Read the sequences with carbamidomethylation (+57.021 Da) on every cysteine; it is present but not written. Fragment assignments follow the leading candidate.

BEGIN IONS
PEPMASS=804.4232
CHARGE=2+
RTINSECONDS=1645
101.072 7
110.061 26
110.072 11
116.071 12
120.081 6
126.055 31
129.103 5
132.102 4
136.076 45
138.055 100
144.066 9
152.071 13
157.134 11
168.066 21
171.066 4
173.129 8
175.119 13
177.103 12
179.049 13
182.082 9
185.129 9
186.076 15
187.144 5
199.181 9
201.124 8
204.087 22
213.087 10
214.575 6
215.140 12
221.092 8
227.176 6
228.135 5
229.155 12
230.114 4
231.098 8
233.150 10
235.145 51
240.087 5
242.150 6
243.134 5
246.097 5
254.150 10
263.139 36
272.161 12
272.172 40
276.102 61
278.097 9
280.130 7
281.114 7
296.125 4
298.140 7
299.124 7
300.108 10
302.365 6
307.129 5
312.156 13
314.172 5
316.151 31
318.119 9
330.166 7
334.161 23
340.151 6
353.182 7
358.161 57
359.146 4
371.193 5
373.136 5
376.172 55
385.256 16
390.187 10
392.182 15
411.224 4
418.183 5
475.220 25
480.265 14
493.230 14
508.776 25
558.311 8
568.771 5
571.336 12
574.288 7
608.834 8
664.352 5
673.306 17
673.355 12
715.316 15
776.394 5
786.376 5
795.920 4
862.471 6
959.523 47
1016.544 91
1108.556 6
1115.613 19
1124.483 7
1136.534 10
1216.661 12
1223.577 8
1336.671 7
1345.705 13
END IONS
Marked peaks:
m/z 110.072: immonium H
m/z 136.076: immonium Y
m/z 175.119: y1
m/z 235.145: a2
m/z 254.150: int. VGP
m/z 263.139: b2
m/z 272.172: y2
m/z 312.156: int. VET-H2O
m/z 330.166: int. VET
m/z 385.256: y3
m/z 392.182: b3
m/z 475.220: b4-H2O
m/z 480.265: y8++
m/z 493.230: b4
m/z 508.776: y9++
m/z 558.311: y10++
m/z 571.336: y4
m/z 574.288: b5-H2O
m/z 608.834: y11++
m/z 664.352: y12-H2O++
m/z 673.355: y12++
m/z 862.471: y7
m/z 959.523: y8
m/z 1016.544: y9
m/z 1115.613: y10
m/z 1216.661: y11
m/z 1223.577: b11
m/z 1336.671: b12
m/z 1345.705: y12
Candidate: YVETVGPGPHWIPR [99%]
Modified residues: none; Chemical formula: C76H110N20O19; Theoretical neutral mass: 1606.8256 Da; Matched intensity: 40%; Species: Legionella pneumophila; Precursor neutral mass: 1606.832 Da

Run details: Source organism: Legionella pneumophila. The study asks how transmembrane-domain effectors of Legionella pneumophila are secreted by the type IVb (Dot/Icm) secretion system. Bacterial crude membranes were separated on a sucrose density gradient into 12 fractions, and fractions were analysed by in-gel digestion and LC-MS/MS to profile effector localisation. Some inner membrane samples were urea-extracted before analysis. Digestion protease: trypsin. How were the spectra acquired? On Q Exactive, using HCD.